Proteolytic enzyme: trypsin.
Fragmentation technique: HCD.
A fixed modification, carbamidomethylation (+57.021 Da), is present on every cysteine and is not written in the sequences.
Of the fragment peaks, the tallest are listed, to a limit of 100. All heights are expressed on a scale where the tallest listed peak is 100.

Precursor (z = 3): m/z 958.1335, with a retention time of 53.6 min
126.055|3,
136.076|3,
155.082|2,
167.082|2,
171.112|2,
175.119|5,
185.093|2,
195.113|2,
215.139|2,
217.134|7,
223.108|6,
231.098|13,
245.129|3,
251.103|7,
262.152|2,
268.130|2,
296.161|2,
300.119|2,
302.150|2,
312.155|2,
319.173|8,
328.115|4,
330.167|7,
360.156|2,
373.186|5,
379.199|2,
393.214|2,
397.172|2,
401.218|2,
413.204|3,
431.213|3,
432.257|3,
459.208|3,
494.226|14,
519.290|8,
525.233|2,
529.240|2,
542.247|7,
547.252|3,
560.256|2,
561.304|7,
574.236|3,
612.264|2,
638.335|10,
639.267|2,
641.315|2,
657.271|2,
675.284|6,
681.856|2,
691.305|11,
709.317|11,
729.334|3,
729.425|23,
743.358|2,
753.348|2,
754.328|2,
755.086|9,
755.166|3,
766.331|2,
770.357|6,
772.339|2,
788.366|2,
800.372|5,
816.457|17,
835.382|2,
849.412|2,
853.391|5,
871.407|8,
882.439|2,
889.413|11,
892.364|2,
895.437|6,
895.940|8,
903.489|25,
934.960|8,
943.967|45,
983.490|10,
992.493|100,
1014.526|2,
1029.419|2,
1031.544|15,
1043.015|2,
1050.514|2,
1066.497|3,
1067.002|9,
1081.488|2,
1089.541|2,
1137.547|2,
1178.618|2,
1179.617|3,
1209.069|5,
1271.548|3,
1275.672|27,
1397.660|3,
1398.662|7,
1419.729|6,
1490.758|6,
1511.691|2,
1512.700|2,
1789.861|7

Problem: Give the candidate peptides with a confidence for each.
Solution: TEVEDTLTPPPSDAGSPFQSSPLSLGSR (firm)

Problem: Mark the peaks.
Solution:
mz,ion
175.12,y1
262.15,y2
319.17,y3
432.26,y4
519.29,y5
729.43,y7
816.46,y8
903.49,y9
1031.54,y10
1178.62,y11
1275.67,y12
638.34,y12++
681.86,y13++
1419.73,y14
1490.76,y15
1789.86,y18
895.44,y18++
943.97,y19++
992.49,y20++
1043.02,y21++
231.10,b2
330.17,b3
459.21,b4
574.24,b5
675.28,b6
788.37,b7
889.41,b8
302.15,y3-NH3
1014.53,y10-NH3
934.96,y19-H2O++
983.49,y20-H2O++
312.16,b3-H2O
657.27,b6-H2O
770.36,b7-H2O
871.41,b8-H2O
431.21,a4
167.08,int. PS-H2O
171.11,int. LG
185.09,int. PS
195.11,int. PP
215.14,int. TL
217.13,int. PF-CO
245.13,int. PF
296.16,int. TPP
300.12,int. PSD
373.19,int. PFQ
379.20,int. PPPS
393.21,int. TPPP
397.17,int. PPSD
494.23,int. PPPSD
525.23,int. PPSDAG
547.25,int. PFQSS
895.94,y18++ M+1
1179.62,y11 M+1